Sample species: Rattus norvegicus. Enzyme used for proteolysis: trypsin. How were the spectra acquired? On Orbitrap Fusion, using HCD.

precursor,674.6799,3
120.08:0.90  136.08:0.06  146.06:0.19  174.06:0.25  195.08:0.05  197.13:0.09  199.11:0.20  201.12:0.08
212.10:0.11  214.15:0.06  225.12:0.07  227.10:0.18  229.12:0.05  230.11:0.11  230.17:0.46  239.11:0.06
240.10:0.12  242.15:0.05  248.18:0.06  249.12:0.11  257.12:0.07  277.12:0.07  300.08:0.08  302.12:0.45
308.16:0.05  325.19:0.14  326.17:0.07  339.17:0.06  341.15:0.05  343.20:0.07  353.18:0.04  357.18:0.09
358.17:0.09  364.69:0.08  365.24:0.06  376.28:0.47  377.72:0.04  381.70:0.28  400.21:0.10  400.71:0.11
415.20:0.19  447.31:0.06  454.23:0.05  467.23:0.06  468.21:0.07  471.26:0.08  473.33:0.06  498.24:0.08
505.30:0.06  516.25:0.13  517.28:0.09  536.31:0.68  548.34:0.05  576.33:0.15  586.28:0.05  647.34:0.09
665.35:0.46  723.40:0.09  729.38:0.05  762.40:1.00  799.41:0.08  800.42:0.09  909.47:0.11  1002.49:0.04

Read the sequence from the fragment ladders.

In neutral form, the 3+ precursor at m/z 674.6799 has a mass of 2021.018 Da.

From a start of water plus a proton (19.018), the y ions read from the C-terminal end:
y1 376.28: +357.26 = K(+229.16)
y2 536.31: +160.03 = C(+57.02)
y3 665.35: +129.04 = E
y4 762.40: +97.05 = P
y5 909.47: +147.07 = F
Step from the last y ion to MH+: 1112.56 = a gap, not read here

b ladder, read from the N-terminal end, beginning with a proton (1.007):
b1 174.06: +173.05 = M with the terminal +42.01
b2 302.12: +128.06 = Q
b3 415.20: +113.08 = L/I
b4 516.25: +101.05 = T

From b 516.25, y 909.47 and the neutral mass: 597.31 = a gap, not read here

Putting the steps together: (ac)-MQLT[597.31 Da]FPEC(cam)K(tmt). This is not a full sequence. L stands for leucine or isoleucine, which have the same mass.

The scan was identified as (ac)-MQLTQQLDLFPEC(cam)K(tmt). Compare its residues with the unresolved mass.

597.31: QQLDL, 597.312 by calculation
Peptide mass: 2021.016 Da (calculated).

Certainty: firm, 99%
Fragment assignments: 376.28 y1, 536.31 y2, 665.35 y3, 762.40 y4, 381.70 y4(2+), 909.47 y5, 174.06 b1, 302.12 b2, 415.20 b3, 516.25 b4, 647.34 y3-H2O, 498.24 b4-H2O, 146.06 a1, 199.11 int. PE-CO, 201.12 int. LD-CO, 212.10 int. TQ-H2O, 214.15 int. QL-CO, 227.10 int. PE, 229.12 int. LD, 230.11 int. TQ, 242.15 int. QL, 257.12 int. QQ, 325.19 int. QLT-H2O, 343.20 int. QLT, 357.18 int. QLD, 358.17 int. TQQ, 471.26 int. QLTQ, 120.08 immonium F, 230.17 cleaved tag